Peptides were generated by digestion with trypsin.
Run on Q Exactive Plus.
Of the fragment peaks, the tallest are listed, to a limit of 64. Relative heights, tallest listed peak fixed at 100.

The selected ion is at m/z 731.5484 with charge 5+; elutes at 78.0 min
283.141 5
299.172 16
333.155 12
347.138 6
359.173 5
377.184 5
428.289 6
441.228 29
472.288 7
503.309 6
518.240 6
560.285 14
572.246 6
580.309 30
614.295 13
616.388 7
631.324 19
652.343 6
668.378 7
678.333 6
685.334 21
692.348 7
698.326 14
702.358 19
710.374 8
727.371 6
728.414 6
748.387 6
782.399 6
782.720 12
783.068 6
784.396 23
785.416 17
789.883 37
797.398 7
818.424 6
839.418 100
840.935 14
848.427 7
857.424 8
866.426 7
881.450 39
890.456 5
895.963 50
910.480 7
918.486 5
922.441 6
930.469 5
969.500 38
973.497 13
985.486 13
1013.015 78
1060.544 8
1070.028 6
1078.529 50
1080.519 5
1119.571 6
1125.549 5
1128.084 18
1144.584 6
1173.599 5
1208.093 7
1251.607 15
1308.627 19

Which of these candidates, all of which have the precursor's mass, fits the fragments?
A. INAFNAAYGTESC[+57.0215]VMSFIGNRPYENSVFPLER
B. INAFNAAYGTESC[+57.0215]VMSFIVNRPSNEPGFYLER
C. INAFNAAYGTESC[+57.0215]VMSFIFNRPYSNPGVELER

B, sequence INAFNAAYGTESC[+57.0215]VMSFIVNRPSNEPGFYLER.

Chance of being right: 99%
Peak assignments:
  580.309 y4
  727.371 y5
  784.396 y6
  881.450 y7
  441.228 y7^2
  1308.627 y11
  789.883 y13^2
  839.418 y14^2
  895.963 y15^2
  969.500 y16^2
  1013.015 y17^2
  1078.529 y18^2
  1128.084 y19^2
  1208.093 y20^2
  1251.607 y21^2
  299.172 b3
  560.285 b5
  631.324 b6
  702.358 b7
  922.441 b9
  1070.028 y18-NH3^2
  1119.571 y19-NH3^2
  614.295 b6-NH3
  685.334 b7-NH3
  333.155 NAF internal
  347.138 SC[+57.0215]V internal